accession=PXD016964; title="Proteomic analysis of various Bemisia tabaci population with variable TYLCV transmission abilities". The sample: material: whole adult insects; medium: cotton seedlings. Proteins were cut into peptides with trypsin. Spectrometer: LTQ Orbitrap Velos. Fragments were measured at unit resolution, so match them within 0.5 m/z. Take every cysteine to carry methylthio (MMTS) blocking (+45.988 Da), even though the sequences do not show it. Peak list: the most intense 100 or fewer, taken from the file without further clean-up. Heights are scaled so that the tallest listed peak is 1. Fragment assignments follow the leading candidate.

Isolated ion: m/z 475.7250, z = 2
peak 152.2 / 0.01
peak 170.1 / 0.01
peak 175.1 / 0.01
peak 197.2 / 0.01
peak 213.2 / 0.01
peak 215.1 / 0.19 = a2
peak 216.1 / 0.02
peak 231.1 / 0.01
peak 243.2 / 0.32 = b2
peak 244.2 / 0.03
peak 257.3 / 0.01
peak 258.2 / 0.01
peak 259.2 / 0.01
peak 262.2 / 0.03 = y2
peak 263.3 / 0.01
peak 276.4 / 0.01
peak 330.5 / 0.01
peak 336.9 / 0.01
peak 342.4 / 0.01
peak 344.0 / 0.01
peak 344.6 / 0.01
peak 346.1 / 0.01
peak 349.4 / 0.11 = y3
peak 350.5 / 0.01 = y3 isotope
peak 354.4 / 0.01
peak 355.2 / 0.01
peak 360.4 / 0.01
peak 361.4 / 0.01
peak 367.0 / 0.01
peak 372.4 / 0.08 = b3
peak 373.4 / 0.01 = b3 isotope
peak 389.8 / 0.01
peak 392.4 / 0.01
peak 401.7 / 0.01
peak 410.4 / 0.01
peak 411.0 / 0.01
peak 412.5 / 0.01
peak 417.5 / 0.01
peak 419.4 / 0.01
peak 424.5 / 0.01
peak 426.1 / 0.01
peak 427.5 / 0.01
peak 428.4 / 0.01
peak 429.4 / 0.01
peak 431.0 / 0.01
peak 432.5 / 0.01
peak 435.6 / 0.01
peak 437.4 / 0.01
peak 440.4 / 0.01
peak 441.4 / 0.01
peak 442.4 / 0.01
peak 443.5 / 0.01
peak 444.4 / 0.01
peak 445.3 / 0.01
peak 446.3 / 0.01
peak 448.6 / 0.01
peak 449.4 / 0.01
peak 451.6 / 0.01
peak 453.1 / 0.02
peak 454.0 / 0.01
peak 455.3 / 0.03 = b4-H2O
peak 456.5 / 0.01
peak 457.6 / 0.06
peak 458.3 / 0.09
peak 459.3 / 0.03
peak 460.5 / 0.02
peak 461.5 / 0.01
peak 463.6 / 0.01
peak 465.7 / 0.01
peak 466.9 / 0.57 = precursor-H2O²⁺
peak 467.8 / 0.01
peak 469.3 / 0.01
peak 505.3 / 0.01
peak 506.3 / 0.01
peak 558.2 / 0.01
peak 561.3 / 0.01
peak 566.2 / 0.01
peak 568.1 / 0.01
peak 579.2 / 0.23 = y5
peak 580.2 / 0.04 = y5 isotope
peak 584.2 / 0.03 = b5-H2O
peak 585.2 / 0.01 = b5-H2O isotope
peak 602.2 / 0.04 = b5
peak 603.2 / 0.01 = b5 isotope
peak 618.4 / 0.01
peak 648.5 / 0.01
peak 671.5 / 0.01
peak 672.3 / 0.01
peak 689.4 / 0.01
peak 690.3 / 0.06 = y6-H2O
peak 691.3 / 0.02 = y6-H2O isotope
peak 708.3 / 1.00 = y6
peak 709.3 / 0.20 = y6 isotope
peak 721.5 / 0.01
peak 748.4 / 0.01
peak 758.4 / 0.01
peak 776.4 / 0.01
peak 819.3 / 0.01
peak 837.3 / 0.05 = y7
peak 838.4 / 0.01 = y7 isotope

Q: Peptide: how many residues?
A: Length: 8 residues.

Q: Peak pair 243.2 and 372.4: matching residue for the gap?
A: The peaks are 129.2 apart, matching glutamate (E) with residue mass 129.0.

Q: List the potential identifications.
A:
1) LEETESSR (high)

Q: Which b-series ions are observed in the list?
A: b2, b3 and b5.

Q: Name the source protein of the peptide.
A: Carboxylic ester hydrolase (BEMITA_LOCUS12738, A0A9P0ALL6), residues 543 to 550 (shared; other genes: 1).